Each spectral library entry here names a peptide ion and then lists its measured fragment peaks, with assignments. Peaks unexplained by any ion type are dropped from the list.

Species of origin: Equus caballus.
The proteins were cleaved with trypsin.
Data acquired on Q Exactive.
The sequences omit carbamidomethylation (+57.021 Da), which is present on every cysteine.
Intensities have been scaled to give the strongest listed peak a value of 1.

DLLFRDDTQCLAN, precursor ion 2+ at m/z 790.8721
101.071;0.307 = immonium Q
120.081;0.325 = immonium F
133.043;0.721 = immonium C(cam)
133.061;0.767 = y(1)
187.071;0.415 = y(2)-NH3
201.123;1.000 = a(2)
204.098;0.352 = y(2)
229.118;0.623 = b(2)
246.127;0.272 = int(CL-CO)
274.122;0.111 = int(CL)
875.424;0.281 = b(7)
976.472;0.212 = b(8)
1076.536;0.184 = a(9)
1104.533;0.472 = b(9)
1236.566;0.224 = a(10)
1264.566;0.329 = b(10)
How sure: 0.99

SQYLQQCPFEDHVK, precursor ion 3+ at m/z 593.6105
101.071;0.447 = immonium Q
110.072;0.337 = immonium H
120.081;0.212 = immonium F
129.102;0.157 = y(1)-H2O
133.043;0.469 = immonium C(cam)
136.076;0.550 = immonium Y
147.113;0.164 = y(1)
199.072;0.126 = b(2)-NH3
216.098;1.000 = b(2)
379.161;0.350 = b(3)
382.135;0.115 = int(EDH)
383.240;0.216 = y(3)
405.214;0.112 = int(QYL)
489.197;0.101 = int(PFED)
492.245;0.116 = b(4)
498.267;0.143 = y(4)
626.256;0.288 = int(PFEDH)
627.309;0.116 = y(5)
725.324;0.161 = int(PFEDHV)
774.378;0.133 = y(6)
871.429;0.463 = y(7)
How sure: 0.99